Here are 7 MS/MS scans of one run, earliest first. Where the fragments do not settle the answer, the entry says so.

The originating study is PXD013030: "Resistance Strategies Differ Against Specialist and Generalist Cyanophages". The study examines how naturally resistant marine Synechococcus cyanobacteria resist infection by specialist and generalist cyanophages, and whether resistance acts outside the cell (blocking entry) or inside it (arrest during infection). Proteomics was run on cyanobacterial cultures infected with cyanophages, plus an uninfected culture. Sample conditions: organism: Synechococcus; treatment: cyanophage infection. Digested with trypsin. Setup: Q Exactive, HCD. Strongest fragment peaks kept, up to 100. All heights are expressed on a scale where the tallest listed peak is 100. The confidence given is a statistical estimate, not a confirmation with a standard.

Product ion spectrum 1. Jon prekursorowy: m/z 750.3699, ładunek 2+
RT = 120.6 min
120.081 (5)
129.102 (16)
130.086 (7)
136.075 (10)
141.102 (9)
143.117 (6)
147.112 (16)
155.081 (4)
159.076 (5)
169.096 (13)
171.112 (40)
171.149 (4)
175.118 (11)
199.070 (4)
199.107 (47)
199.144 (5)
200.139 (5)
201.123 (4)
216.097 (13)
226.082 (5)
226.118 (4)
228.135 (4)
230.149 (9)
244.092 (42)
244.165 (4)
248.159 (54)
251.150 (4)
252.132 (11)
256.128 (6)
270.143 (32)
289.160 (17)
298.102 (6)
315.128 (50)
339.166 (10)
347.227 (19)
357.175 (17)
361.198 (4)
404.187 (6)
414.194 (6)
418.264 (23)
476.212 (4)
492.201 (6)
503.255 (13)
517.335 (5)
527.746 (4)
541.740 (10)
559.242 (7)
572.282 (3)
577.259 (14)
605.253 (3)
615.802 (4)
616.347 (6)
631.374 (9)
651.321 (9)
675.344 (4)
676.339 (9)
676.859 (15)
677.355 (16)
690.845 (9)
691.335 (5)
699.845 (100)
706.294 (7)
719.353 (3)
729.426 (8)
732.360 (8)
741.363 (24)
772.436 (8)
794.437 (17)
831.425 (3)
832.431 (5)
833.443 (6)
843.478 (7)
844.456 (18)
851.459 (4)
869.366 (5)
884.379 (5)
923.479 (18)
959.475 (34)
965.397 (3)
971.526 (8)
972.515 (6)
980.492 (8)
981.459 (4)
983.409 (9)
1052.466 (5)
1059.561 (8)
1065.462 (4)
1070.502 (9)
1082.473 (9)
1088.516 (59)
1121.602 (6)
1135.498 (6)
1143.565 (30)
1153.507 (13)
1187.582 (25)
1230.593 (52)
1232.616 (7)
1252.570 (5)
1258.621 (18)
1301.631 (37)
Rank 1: none found

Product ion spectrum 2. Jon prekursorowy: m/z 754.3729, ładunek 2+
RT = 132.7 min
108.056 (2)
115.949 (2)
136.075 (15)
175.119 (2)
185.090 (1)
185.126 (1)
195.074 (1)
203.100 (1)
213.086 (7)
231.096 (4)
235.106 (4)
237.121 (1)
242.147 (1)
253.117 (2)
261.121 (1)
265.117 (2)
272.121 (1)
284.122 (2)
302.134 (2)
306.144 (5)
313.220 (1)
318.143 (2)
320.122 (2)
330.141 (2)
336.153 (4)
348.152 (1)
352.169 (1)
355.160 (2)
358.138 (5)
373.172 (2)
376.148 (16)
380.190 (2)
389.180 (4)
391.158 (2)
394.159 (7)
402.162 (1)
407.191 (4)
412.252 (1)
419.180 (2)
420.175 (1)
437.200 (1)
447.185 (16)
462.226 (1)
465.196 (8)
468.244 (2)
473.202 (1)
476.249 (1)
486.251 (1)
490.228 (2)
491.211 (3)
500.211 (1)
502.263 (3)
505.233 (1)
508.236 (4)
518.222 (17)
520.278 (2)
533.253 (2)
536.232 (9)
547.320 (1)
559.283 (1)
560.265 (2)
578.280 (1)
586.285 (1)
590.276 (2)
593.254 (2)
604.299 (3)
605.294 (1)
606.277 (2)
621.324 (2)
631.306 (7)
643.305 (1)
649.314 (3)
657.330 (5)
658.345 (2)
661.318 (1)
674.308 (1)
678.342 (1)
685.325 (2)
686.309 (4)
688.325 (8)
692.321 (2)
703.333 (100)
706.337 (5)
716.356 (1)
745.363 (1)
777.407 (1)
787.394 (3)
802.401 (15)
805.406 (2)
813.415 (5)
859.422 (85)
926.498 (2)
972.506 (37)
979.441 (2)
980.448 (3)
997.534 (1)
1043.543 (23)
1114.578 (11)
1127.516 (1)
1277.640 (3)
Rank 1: ETYAALGVPTGS(+27.99)ASR
Certainty: uncertain
Competing matches: ETYAALGVPTGSAS(+27.99)R [uncertain]
These differ only in where the modification sits.
What each peak is, assuming the first: 703.333 is y7, 859.422 is y9, 972.506 is y10, 1043.543 is y11, 518.222 is b5-H2O, 447.185 is b4-H2O, 376.148 is b3-H2O, 802.401 is y8, 136.075 is immonium Y, 1114.578 is y12, 536.232 is b5, 688.325 is b7-H2O, 465.196 is b4, 394.159 is b3, 213.086 is b2-H2O, 631.306 is b6-H2O, 706.337 is b7, 306.144 is int YAA, 231.096 is b2, 336.153 is int TYA, 407.191 is int TYAA, 235.106 is int YA, 508.236 is a5, 686.309 is y7-NH3, 649.314 is b6, 1277.640 is y13, 787.394 is b8-H2O, 805.406 is b8, 265.117 is int TY, 621.324 is a6, 175.119 is y1, 606.277 is y6, 318.143 is int TYA-H2O, 685.325 is y7-H2O, 745.363 is precursor-H2O++, 203.100 is a2, 237.121 is int TY-CO, 185.126 is int AL, 678.342 is a7, 437.200 is a4, 352.169 is y7++, 777.407 is a8, 505.233 is y5, 242.147 is int ALG

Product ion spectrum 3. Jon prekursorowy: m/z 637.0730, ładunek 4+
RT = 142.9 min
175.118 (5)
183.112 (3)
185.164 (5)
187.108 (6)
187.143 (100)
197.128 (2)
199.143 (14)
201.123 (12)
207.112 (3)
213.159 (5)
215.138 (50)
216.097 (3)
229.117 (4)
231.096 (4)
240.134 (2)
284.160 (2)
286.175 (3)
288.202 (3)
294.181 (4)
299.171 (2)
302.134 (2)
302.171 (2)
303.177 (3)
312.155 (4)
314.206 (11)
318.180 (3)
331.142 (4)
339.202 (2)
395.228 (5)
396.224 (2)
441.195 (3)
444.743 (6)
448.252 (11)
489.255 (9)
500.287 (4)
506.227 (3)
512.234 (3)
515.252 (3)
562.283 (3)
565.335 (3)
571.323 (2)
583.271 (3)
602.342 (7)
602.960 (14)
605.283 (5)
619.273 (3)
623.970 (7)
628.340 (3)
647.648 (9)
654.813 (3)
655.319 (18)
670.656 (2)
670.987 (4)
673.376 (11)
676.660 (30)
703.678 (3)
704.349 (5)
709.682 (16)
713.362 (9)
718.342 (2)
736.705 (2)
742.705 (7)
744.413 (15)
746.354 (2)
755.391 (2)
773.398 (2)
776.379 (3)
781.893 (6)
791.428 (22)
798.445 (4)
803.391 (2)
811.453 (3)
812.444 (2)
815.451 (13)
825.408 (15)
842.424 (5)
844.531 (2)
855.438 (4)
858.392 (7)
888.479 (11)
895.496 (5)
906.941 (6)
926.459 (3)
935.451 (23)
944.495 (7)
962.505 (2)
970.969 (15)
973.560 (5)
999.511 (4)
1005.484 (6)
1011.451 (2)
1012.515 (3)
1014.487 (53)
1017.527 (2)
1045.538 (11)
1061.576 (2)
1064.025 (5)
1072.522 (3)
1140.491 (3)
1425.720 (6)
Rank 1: TLVVSAGYSH(+57.02)PVEMEPPEGITFK
Certainty: uncertain
Competing matches: TLVVSAGYSHPVEM(+57.02)EPPEGITFK [outside chance]; TLVVSAGYSHPVE(+57.02)MEPPEGITFK [outside chance]
These differ only in where the modification sits.
What each peak is, assuming the first: 187.143 is a2, 1014.487 is y18-H2O++, 215.138 is b2, 791.428 is b8, 825.408 is y14-H2O++, 314.206 is b3, 888.479 is y8, 444.743 is y8++, 395.228 is y3, 294.181 is y2, 999.511 is y9-H2O, 286.175 is int VVS, 926.459 is b17++, 565.335 is y5, 216.097 is int SAG, 197.128 is b2-H2O, 1017.527 is y9

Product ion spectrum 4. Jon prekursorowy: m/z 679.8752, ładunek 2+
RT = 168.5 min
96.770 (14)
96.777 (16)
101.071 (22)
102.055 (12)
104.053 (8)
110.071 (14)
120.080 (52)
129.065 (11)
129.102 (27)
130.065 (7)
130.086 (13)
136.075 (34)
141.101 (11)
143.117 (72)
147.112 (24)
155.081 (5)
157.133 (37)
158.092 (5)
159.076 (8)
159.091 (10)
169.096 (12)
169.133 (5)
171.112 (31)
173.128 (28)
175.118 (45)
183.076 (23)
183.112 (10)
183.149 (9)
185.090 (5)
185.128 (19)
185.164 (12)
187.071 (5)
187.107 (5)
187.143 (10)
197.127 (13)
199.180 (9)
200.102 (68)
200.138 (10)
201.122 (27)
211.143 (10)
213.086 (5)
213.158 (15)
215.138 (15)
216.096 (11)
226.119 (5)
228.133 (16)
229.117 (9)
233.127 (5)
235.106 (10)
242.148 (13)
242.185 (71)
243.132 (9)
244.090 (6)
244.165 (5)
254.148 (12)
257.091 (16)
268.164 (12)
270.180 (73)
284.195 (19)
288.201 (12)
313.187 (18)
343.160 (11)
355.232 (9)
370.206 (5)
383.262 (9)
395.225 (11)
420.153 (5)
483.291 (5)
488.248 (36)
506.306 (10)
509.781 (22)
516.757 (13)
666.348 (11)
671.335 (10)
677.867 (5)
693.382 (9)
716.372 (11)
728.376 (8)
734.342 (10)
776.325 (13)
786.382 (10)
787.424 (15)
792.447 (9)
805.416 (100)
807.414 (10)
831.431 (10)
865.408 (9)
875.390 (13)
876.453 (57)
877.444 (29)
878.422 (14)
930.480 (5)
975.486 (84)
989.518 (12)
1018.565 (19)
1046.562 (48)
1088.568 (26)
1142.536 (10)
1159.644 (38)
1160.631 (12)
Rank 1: AQLGLAPSDAFIR
Certainty: secure
Backbone bonds with an ion: 8 of 12
What each peak is: 805.416 is y7, 200.102 is b2, 876.453 is y8, 120.080 is immonium F, 1046.562 is y10, 175.118 is y1, 1159.644 is y11, 183.076 is b2-NH3, 101.071 is immonium Q, 284.195 is int LGL, 313.187 is b3, 242.148 is int GLA, 288.201 is y2, 506.306 is y4, 355.232 is int LGLA, 158.092 is y1-NH3, 370.206 is b4, 483.291 is b5

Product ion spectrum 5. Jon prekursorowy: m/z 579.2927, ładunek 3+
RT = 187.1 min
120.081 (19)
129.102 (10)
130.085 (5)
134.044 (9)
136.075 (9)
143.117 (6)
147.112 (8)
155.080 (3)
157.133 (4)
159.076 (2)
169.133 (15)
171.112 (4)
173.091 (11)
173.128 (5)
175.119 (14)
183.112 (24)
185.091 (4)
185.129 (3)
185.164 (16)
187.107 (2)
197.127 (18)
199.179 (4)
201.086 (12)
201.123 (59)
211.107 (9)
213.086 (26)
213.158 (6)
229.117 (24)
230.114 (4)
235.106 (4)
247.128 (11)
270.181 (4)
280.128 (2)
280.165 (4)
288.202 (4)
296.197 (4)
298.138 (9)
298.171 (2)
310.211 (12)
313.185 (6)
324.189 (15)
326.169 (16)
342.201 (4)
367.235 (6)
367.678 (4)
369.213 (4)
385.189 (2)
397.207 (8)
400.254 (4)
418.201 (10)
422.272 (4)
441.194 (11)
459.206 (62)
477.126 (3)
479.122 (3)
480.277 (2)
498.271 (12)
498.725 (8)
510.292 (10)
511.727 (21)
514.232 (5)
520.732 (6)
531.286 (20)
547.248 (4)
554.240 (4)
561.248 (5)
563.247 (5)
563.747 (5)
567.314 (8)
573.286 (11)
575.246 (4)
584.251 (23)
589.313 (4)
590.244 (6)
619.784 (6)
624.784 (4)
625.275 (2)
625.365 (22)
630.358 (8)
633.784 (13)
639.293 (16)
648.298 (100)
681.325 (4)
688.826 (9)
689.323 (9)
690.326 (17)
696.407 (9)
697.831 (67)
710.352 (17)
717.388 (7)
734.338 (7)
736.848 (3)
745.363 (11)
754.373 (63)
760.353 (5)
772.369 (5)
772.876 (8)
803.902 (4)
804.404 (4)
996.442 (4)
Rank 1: EVLVGIEFDAPQGPVK with a potassium ion in place of a proton (+37.956 Da); the site is not settled
Certainty: probable
What each peak is: 648.298 is y12++, 697.831 is y13++, 754.373 is y14++, 201.123 is a2, 229.117 is b2, 625.365 is y6, 120.081 is immonium F, 197.127 is int PV, 639.293 is y12-H2O++, 185.164 is int VL-CO, 324.189 is b3-H2O, 169.133 is int PV-CO, 573.286 is precursor-H2O+++, 745.363 is y14-H2O++, 129.102 is y1-H2O, 689.323 is y13-NH3++, 211.107 is b2-H2O, 688.826 is y13-H2O++, 696.407 is y7, 147.112 is y1, 498.725 is y9++, 143.117 is int GI-CO, 213.158 is int VL, 313.185 is y6++, 619.784 is y11++, 130.085 is y1-NH3, 563.747 is y10++ M+1, 563.247 is y10++, 804.404 is y15++ M+1, 400.254 is y4, 554.240 is y10-H2O++, 270.181 is int LVG, 171.112 is int GI, 996.442 is y9, 803.902 is y15++, 342.201 is b3, 155.080 is int GP, 480.277 is b5-H2O

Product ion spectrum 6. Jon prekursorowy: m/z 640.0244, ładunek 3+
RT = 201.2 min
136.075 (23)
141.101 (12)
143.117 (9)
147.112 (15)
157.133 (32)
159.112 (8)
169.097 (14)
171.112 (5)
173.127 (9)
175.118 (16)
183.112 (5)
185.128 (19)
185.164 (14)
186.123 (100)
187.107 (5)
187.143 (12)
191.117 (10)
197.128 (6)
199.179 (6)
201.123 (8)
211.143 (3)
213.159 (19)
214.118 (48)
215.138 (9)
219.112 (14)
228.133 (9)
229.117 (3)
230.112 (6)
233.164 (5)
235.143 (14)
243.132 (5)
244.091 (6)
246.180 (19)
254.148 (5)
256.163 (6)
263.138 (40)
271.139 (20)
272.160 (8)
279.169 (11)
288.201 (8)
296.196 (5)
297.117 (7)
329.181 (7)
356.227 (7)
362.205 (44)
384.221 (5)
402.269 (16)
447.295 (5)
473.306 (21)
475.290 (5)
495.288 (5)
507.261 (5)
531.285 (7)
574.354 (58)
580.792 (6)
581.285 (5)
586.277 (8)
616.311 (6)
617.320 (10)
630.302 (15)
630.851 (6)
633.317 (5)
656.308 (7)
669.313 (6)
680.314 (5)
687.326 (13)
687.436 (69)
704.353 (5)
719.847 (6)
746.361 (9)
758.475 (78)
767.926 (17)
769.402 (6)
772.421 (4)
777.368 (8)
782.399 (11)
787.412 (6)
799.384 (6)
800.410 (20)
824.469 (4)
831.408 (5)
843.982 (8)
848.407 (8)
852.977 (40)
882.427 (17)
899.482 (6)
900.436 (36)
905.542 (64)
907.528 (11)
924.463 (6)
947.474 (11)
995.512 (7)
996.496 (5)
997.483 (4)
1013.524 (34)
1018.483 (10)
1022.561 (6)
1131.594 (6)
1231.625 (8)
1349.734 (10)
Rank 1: NVGIGKDDTLFALTAGVVK
Certainty: secure
Backbone bonds with an ion: 15 of 18
What each peak is: 186.123 is a2, 758.475 is y8, 687.436 is y7, 905.542 is y9, 574.354 is y6, 214.118 is b2, 362.205 is int TLF, 852.977 is y17++, 900.436 is b9, 1013.524 is b10, 157.133 is int AL-CO, 473.306 is y5, 271.139 is b3, 185.128 is int AL, 246.180 is y2, 767.926 is y15++, 882.427 is b9-H2O, 402.269 is y4, 147.112 is y1, 219.112 is int FA, 187.143 is int TL-CO, 279.169 is y6-NH3++, 1349.734 is y13, 191.117 is int FA-CO, 228.133 is int GIG, 143.117 is int GI-CO, 215.138 is int TL, 173.127 is y3++, 1231.625 is b12, 995.512 is b10-H2O, 356.227 is a4, 329.181 is int TAGV, 230.112 is int TAG, 799.384 is b8, 787.412 is b16++, 256.163 is int GVV, 197.128 is int TL-H2O, 580.792 is b11++, 616.311 is b12++, 171.112 is int GI, 384.221 is b4, 996.496 is b10-NH3, 507.261 is b10++, 824.469 is y16++

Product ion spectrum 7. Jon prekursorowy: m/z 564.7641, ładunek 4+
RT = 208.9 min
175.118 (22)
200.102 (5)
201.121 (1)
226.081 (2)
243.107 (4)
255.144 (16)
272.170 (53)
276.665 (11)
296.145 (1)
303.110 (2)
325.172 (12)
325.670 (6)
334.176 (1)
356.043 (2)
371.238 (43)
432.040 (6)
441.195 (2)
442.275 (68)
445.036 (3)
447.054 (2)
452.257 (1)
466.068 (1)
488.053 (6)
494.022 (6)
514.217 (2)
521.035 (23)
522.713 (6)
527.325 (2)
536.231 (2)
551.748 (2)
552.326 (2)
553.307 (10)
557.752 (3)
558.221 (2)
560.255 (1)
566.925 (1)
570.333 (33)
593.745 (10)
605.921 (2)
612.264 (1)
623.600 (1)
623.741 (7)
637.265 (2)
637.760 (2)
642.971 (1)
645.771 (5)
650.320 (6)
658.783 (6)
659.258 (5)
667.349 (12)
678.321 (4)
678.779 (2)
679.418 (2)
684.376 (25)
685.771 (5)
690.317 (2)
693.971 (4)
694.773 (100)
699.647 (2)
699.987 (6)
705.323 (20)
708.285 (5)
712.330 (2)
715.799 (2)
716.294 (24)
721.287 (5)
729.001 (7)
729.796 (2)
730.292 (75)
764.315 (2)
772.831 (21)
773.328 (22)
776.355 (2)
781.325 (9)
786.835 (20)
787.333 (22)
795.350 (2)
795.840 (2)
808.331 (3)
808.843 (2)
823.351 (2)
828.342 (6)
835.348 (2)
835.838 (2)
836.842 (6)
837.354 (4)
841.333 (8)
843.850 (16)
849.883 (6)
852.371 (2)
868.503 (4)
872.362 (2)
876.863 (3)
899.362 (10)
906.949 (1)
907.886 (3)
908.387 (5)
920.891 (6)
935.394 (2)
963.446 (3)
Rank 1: AAGMNLFQTVDSDALNQAVPR with a calcium ion in place of two protons (+37.947 Da) (unlocalised)
Certainty: probable
What each peak is: 442.275 is y4, 272.170 is y2, 371.238 is y3, 570.333 is y5, 684.376 is y6, 175.118 is y1, 255.144 is y2-NH3, 667.349 is y6-NH3, 553.307 is y5-NH3, 849.883 is y15++, 200.102 is b3, 868.503 is y8, 963.446 is y17++, 712.330 is y13++, 303.110 is int GMN, 776.355 is y14++, 612.264 is y11++, 334.176 is y6-NH3++, 560.255 is precursor-H2O++++